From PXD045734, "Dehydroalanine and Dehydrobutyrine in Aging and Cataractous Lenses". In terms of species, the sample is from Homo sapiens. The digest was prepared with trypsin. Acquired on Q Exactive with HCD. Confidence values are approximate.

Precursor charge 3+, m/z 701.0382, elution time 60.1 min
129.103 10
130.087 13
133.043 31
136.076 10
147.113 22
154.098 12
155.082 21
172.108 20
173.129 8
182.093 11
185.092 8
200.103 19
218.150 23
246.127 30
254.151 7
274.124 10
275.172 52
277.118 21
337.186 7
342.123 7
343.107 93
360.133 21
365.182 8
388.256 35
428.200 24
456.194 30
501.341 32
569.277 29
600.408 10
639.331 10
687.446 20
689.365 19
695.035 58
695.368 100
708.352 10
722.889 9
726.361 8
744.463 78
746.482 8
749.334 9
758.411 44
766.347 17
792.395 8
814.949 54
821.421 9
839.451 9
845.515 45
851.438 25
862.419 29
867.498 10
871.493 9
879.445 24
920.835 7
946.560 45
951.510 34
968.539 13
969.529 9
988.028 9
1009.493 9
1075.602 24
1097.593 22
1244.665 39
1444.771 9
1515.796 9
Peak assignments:
y1	147.113
y2	218.150
y3	275.172
y4	388.256
y5	501.341
y6	600.408
y7	687.446
y8	744.463
y9	845.515
y10	946.560
y11	1097.593
y12	1244.665
y14	1444.771
y14^2+	722.889
y15	1515.796
y15^2+	758.411
y16^2+	814.949
y17^2+	871.493
y18^2+	951.510
b2	200.103
b3	360.133
y1-H2O	129.103
y1-NH3	130.087
b2-H2O	182.093
b3-H2O	342.123
b3-NH3	343.107
b4-NH3	456.194
b5-NH3	569.277
b6-H2O	639.331
b7-H2O	726.361
b8-H2O	839.451
a2	172.108
p-H2O^3+	695.035
p-NH3^3+	695.368
int C[Carbamidomethyl]I-CO	246.127
int C[Carbamidomethyl]I	274.124
imm(C(cam))	133.043
Peptide candidates:
  QAC[Carbamidomethyl]ILASIFETTGSVLLGAK + a sodium ion in place of a proton (+21.982 Da) (site open), 90%
Measured neutral mass: 2100.093 Da